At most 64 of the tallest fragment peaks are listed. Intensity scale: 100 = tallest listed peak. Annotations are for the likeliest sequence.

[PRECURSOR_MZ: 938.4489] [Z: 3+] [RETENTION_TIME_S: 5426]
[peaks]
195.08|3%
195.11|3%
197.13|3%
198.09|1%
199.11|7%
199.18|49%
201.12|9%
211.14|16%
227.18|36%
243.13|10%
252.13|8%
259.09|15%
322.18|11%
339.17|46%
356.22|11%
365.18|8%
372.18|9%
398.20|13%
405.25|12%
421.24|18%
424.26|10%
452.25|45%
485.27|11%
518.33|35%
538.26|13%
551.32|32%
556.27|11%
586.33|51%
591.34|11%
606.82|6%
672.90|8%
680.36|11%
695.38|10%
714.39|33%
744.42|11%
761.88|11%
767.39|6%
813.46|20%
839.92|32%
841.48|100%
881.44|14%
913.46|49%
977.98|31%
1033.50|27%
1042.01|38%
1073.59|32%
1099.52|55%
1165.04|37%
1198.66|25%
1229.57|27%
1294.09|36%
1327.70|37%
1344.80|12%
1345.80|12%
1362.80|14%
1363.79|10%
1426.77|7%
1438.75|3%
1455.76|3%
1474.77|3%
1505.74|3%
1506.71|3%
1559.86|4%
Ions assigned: 1099.52 [y18^2+] | 199.18 [a2] | 913.46 [y15^2+] | 1042.01 [y17^2+] | 1165.04 [y19^2+] | 227.18 [b2] | 1294.09 [y21^2+] | 839.92 [y14^2+] | 977.98 [y16^2+] | 1033.50 [y17-NH3^2+] | 1229.57 [y20^2+] | 761.88 [y12^2+] | 356.22 [b3] | 485.27 [b4] | 372.18 [int. LEE]
Best match: LLEEMDQEFGVSTLVEEEFEQRR
Assignment confidence: 90%
Modifications: none
Calculated mass: 2812.3225 Da
Precursor mass error: +0.8 ppm
Share of listed intensity explained: 37%
Bond coverage: 9 of 22
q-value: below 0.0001
Species: Mus musculus
Precursor neutral mass: 2812.325 Da

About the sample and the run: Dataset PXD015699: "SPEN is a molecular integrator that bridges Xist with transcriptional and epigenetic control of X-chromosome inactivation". Taxonomy: Mus musculus. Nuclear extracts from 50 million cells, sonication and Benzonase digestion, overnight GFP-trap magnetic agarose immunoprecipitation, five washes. Conditions of this sample: material: nuclear extract; extract: GFP-trap immunoprecipitate. Peptides were produced with trypsin as the protease. Fragmentation by HCD; spectra measured on Q Exactive HF-X.